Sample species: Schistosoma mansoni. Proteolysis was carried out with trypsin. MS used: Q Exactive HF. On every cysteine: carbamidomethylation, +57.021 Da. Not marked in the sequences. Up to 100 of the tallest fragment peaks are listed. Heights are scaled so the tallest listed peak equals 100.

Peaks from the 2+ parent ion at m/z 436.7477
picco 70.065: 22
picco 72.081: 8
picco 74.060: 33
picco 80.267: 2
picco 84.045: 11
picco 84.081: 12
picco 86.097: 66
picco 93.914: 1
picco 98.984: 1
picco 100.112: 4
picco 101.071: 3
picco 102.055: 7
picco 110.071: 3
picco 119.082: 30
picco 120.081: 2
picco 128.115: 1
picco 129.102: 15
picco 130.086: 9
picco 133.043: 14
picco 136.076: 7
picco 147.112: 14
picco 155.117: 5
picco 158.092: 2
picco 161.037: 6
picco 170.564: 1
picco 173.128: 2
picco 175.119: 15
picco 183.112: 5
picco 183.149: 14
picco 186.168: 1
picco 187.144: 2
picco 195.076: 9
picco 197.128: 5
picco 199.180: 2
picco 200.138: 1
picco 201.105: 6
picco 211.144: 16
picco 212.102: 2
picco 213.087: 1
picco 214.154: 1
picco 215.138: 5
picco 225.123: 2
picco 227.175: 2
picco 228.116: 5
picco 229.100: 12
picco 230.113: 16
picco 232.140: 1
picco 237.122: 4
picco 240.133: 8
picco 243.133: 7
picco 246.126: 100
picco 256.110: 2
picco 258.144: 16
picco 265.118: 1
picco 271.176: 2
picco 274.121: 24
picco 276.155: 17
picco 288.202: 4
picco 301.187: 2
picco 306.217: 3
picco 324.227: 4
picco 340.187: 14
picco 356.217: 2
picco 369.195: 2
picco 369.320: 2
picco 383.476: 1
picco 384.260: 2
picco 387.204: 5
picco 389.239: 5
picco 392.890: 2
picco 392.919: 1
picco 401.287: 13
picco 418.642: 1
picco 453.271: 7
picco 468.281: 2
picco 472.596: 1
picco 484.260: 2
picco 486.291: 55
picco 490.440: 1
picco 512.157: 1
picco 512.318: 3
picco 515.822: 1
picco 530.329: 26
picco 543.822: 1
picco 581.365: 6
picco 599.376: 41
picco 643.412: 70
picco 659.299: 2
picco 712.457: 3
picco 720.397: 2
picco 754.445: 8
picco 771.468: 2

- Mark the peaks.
  y1 +K at 147.11, y2 +E at 276.16, y3 +I at 389.24, y4 +P at 486.29, y5 +L at 599.38, y6 +I at 712.46, b2 +CI at 274.12, b3 +L at 387.20, b4 +P at 484.26, y1-H2O at 129.10, y1-NH3 at 130.09, y2-H2O at 258.14, y4-H2O at 468.28, y5-H2O at 581.37, b2-H2O at 256.11, b3-H2O at 369.20, a1 at 133.04, a2 at 246.13, int(LP-CO) at 183.15, int(IL-CO) at 199.18, int(LP) at 211.14, int(IE-CO) at 215.14, int(IE-H2O) at 225.12, int(IL) at 227.18, int(IE) at 243.13, int(ILP) at 324.23, int(PIE) at 340.19, int(LPIE) at 453.27, immonium P at 70.07, immonium E-H2O at 84.05, immonium K-NH3 at 84.08, immonium L/I at 86.10, immonium E at 102.06

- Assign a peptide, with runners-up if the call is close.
  CILPIEK
Assignment confidence: high
Could also be: none close

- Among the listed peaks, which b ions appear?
  b2, b3 and b4.

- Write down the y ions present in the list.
  y1, y2, y3, y4, y5 and y6.